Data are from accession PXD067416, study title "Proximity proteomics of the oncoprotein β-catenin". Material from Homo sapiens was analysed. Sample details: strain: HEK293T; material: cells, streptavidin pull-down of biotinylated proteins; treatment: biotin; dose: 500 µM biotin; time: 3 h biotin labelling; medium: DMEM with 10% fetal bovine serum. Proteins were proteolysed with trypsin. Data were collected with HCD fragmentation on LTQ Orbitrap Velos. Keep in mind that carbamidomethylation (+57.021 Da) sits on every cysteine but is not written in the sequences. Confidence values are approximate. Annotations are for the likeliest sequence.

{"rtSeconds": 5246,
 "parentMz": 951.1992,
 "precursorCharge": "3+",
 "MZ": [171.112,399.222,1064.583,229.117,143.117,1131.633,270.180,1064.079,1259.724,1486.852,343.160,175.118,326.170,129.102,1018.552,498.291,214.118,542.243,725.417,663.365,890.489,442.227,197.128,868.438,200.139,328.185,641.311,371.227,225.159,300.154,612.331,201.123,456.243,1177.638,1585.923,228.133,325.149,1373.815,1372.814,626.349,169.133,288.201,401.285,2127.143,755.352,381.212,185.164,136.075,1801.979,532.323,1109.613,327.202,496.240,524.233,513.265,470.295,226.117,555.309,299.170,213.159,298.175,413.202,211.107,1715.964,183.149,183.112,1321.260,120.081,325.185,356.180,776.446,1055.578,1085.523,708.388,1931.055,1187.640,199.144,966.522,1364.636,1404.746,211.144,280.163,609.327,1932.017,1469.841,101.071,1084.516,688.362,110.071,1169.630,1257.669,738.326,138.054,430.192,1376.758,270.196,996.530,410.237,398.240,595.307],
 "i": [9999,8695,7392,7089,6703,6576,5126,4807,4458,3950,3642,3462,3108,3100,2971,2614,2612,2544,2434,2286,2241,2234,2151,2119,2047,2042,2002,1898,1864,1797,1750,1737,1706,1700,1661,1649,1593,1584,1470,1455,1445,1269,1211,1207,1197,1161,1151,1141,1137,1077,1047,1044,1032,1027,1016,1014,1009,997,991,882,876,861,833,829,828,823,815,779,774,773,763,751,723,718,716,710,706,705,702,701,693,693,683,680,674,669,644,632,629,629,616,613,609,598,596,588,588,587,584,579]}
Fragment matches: 175.118 y1 +R | 288.201 y2 +L | 401.285 y3 +L | 532.323 y4 +M | 663.365 y5 +M | 776.446 y6 +I | 890.489 y7 +N | 1018.552 y8 +Q | 1131.633 y9 +L | 1259.724 y10 +K | 1372.814 y11 +L | 1486.852 y12 +N | 1585.923 y13 +V | 1801.979 y15 +SE | 1931.055 y16 +E | 2127.143 y18 +PV | 1064.079 y18^2 | 1177.638 y20^2 +NI | 171.112 b2 +AV | 270.180 b3 +V | 399.222 b4 +E | 498.291 b5 +V | 612.331 b6 +N | 725.417 b7 +I | 1469.841 y12-NH3 | 1055.578 y18-NH3^2 | 381.212 b4-H2O | 595.307 b6-NH3 | 708.388 b7-NH3 | 143.117 a2 | 371.227 a4 | 470.295 a5 | 169.133 int PV-CO | 183.149 int IP-CO | 197.128 int PV | 199.144 int VV | 200.139 int NI-CO | 201.123 int VE-CO | 211.107 int VE-H2O | 211.144 int IP | 214.118 int VN | 228.133 int NI | 229.117 int VE | 325.149 int EVN-H2O | 325.185 int NIP | 326.170 int PVE | 327.202 int VNI | 328.185 int VVE | 343.160 int EVN | 413.202 int PVES | 430.192 int SEVN | 442.227 int VEVN | 456.243 int EVNI | 542.243 int PVESE | 641.311 int PVESEV | 101.071 Q immonium | 1064.583 y18^2 iso1 | 1373.815 y11 iso1
Assignment: AVVEVNIPVESEVNLKLQNIMMLLR [99%]
Chemical formula: C126H219N33O37S2
Calculated mass: 2850.5711 Da
Precursor error: +1.6 ppm
Share of listed intensity explained: 78%
Bonds covered: 21 of 24
Source protein: Lymphoid-specific helicase (HELLS, Q9NRZ9)
Protein positions: 544-568
Order not fixed by the main ion series: A1-V2, P8-V9, S11-E12